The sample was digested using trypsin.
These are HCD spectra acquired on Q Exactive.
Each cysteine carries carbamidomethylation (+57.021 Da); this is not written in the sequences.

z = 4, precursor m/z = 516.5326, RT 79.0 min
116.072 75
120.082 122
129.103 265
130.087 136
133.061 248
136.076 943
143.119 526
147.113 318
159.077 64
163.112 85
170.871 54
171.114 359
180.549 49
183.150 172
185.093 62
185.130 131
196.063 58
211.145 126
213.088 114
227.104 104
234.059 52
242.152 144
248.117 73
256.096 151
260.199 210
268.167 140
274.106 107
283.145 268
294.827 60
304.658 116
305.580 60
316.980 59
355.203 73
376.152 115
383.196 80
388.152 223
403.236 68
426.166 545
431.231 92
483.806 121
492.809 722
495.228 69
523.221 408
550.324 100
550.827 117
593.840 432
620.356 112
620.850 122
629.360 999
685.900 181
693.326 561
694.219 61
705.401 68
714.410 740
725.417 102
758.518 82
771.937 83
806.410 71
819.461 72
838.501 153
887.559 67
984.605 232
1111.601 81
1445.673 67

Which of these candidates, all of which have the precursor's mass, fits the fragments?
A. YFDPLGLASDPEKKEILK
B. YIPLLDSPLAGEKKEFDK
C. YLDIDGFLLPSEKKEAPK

Answer: A
Matched b and y ion counts: 15 for A, 1 for B and 1 for C.

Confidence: near certain
Marked peaks: y1 (147.113), y2 (260.199), y6 (758.518), y7 (887.559), y8 (984.605), y8²⁺ (492.809), y9²⁺ (550.324), y10²⁺ (593.840), y11²⁺ (629.360), y12²⁺ (685.900), y13²⁺ (714.410), b3 (426.166), b4 (523.221), b6 (693.326), b7 (806.410), y1-H2O (129.103), y1-NH3 (130.087), y8-H2O²⁺ (483.806), y11-H2O²⁺ (620.356), y11-NH3²⁺ (620.850), y13-H2O²⁺ (705.401), a2 (283.145), a4 (495.228), internal-LG-CO (143.119), internal-AS (159.077), internal-LG (171.114), internal-PL-CO (183.150), internal-DP-CO (185.093), internal-LA (185.130), internal-PL (211.145), internal-DP (213.088), internal-PE (227.104), internal-GLA (242.152), internal-ASD-H2O (256.096), internal-PLG (268.167), internal-ASD (274.106), internal-DPLG (383.196), internal-PEKKEI (725.417), immonium F (120.082), immonium Y (136.076), y9²⁺ M+1 (550.827)